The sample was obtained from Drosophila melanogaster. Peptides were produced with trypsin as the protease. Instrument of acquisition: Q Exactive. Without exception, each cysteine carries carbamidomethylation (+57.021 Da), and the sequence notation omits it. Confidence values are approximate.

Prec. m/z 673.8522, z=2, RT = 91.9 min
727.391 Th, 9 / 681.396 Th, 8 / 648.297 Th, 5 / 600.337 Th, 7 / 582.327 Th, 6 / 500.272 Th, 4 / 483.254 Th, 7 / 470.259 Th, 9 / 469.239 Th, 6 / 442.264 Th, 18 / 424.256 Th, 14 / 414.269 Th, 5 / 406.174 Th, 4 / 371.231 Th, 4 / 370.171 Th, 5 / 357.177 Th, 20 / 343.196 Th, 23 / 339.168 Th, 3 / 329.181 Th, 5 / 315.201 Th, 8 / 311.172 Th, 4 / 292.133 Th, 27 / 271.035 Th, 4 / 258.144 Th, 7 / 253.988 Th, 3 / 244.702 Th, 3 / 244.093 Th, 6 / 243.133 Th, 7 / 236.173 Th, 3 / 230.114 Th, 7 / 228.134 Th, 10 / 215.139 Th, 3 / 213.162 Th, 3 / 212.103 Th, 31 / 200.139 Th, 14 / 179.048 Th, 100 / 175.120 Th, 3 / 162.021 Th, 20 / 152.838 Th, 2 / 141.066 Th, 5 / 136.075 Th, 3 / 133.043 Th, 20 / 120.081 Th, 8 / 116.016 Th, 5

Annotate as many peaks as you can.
{"imm(C(cam))": 133.043, "b2-H2O": 141.066, "y1": 179.048, "int(NI-CO)": 200.139, "b3-H2O": 212.103, "int(LE-CO)": 215.139, "int(NI)": 228.134, "b3": 230.114, "int(LE)": 243.133, "int(EN)": 244.093, "int(VSA)": 258.144, "y2": 292.133, "a4": 315.201, "int(LEN-H2O)": 339.168, "b4": 343.196, "int(LEN)": 357.177, "int(ALVS)": 371.231, "y3": 406.174, "a5": 414.269, "b5-H2O": 424.256, "b5": 442.264, "int(LENI)": 470.259, "b7-H2O": 582.327, "b7": 600.337, "y5": 648.297, "b8-H2O": 681.396}

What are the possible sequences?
{"GTALVSAVLENIC": "near certain, 99%"}

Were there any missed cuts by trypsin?
There are none.

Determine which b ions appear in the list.
b3, b4, b5 and b7.

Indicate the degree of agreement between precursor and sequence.
Referenced to the computed m/z of 673.8529, the error is -1.0 ppm.